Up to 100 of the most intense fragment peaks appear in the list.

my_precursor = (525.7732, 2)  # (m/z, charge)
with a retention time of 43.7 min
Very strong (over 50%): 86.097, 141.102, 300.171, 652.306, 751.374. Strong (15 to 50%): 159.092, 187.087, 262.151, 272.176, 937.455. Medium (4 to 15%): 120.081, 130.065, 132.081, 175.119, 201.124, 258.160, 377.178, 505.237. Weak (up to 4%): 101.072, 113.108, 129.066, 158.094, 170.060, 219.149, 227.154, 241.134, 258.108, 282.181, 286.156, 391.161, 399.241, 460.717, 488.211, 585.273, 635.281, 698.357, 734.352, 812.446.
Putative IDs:
1. IWVFQDSR 99%
Precursor mass error: +2.3 ppm
Matched intensity: 76%
Cleavages seen: 7 of 7
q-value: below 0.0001
Protein: Uncharacterized protein (GPY51_05945, A0A6L9JHU2)
Location: 91-98
Observed mass: 1049.532 Da
Interpreted peaks: 86.10 (immonium L/I) | 101.07 (immonium Q) | 120.08 (immonium F) | 158.09 (y1-NH3) | 159.09 (immonium W) | 175.12 (y1) | 258.16 (WV-CO internal) | 262.15 (y2) | 272.18 (a2) | 286.16 (WV internal) | 300.17 (b2) | 377.18 (y3) | 391.16 (FQD internal) | 399.24 (b3) | 460.72 (y7-NH3²⁺) | 488.21 (y4-NH3) | 505.24 (y4) | 635.28 (y5-NH3) | 652.31 (y5) | 734.35 (y6-NH3) | 751.37 (y6) | 937.46 (y7)

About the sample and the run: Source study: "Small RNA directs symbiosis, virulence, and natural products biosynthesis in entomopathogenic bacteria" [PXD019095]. The sample is from Photorhabdus laumondii. The study examines how the Hfq-dependent small RNA ArcZ controls specialized metabolite production in entomopathogenic bacteria by base-pairing with the mRNA of the repressor HexA. Label-free proteomics of bacterial cell pellets was used alongside transcriptomics to describe the regulon. Protein digestion was performed with trypsin. Instrument = Q Exactive.